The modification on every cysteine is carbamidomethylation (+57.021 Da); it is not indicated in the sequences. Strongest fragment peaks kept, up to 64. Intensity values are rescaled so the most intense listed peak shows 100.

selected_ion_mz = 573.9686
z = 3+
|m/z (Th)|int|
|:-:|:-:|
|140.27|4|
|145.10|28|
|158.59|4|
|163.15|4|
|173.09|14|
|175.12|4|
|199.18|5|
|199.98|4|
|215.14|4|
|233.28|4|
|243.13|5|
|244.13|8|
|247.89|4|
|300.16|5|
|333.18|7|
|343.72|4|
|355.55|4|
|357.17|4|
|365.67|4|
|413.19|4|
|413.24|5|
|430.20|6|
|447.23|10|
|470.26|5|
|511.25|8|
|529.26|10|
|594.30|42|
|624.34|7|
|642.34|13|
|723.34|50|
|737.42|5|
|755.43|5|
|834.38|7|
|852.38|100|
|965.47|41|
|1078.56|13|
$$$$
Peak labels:
175.12 y1+
333.18 y3+
447.23 y4+
594.30 y5+
723.34 y6+
852.38 y7+
965.47 y8+
1078.56 y9+
173.09 b2+
244.13 b3+
529.26 b6+
642.34 b7+
755.43 b8+
158.59 y3-NH3++
834.38 y7-H2O+
511.25 b6-H2O+
624.34 b7-H2O+
737.42 b8-H2O+
145.10 a2+
215.14 IE-CO internal
243.13 IE internal
300.16 DAL internal
357.17 AAVD internal
413.24 DALL internal
First choice: TAAVDALLIEQ[+0.9840]FNTGR (prob. 99%)
Modified residues: deamidation on Q11
Elemental formula: C75H122N20O26
Theoretical neutral mass: 1718.8839 Da
Backbone bonds with an ion: 11 of 15
Protein: Small ribosomal subunit protein eS8 (rps-8, P48156)
Taxon: Caenorhabditis elegans
Residues the ladder does not order: T1-A2, V4-A6, T14-G15

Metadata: The sample analysed here came from Caenorhabditis elegans. Experimental condition: material: whole worm lysate, RNA bait pulldown; time: gravid adult; medium: NGM plates with E. coli HB101. Enzymatic digestion was performed using trypsin. Instrument | Q Exactive. Processing: isotope clusters collapsed and converted to charge 1; other peaks left as measured.